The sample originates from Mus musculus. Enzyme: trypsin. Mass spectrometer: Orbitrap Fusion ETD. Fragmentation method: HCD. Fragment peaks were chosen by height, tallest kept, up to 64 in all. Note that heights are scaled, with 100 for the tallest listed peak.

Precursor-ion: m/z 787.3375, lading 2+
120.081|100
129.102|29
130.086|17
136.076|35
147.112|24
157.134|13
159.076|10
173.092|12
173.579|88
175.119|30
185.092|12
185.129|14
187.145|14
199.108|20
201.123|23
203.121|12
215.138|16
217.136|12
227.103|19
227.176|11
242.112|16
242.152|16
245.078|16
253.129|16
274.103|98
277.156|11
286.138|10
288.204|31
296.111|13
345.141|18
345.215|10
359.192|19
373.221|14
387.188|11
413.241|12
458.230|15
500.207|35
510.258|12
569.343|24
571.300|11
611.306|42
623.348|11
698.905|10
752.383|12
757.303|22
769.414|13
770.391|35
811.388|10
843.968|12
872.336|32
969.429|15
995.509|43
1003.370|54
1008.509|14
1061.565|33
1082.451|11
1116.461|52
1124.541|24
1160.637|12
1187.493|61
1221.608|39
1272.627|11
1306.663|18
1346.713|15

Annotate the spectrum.
y1 at 147.11 | y2 at 296.11 | y4 at 500.21 | y6 at 757.30 | y7 at 872.34 | y8 at 1003.37 | y9 at 1116.46 | y10 at 1187.49 | b2 at 159.08 | b3 at 274.10 | b4 at 387.19 | b5 at 458.23 | b6 at 571.30 | y1-H2O at 129.10 | y1-NH3 at 130.09 | a4 at 359.19 | int. GDI at 286.14 | imm F at 120.08

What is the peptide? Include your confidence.
TGDIALMDEQGFC(+45.99)K - 99%
Probably mixed in: LLDAVDTYIPVPTR (2+, m/z 786.94): y1 at 175.12 | b2 at 227.18 | y3 at 373.22 | b4 at 413.24 | y5 at 569.34 | y9 at 1061.57 | y10 at 1160.64